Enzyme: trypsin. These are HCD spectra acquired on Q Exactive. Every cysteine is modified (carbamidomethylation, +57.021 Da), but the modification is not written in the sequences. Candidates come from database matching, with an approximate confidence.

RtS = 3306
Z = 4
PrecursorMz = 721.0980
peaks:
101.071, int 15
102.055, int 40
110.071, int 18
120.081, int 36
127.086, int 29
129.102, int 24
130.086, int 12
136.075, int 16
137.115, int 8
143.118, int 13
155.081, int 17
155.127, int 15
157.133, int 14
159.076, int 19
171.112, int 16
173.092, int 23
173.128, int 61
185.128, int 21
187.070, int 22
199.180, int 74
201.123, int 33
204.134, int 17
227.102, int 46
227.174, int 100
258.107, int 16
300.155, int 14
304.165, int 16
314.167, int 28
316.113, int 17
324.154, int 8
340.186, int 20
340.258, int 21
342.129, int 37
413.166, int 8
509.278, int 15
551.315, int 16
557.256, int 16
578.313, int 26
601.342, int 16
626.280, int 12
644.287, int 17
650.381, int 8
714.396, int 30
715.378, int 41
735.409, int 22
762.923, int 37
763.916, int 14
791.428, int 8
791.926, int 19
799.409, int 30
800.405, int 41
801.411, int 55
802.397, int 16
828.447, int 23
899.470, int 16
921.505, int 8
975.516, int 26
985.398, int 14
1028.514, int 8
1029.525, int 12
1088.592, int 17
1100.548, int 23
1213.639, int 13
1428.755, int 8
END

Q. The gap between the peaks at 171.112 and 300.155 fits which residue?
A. For a gap of 129.043, the match is glutamate (E), with residue mass 129.043.

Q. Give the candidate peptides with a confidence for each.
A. IGEEQSPEDAEDGPPELLFIHGGHTAK(+8.01)
Assignment confidence: 0.99

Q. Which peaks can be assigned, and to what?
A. 101.071 = imm(Q); 102.055 = imm(E); 110.071 = imm(H); 120.081 = imm(F); 137.115 = y1-H2O; 143.118 = a2; 155.127 = y1; 171.112 = b2; 300.155 = b3; 316.113 = internal GEE; 324.154 = internal PPE; 340.186 = internal PEL; 342.129 = internal PED; 413.166 = internal PEDA; 557.256 = b5; 578.313 = y6; 626.280 = b6-H2O; 644.287 = b6; 714.396 = y13++; 762.923 = y14++; 791.428 = y15++; 828.447 = y8; 975.516 = y9

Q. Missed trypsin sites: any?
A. Zero.

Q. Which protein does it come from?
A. Histone-binding protein RBBP4 (RBBP4, Q09028), residues 350 to 376.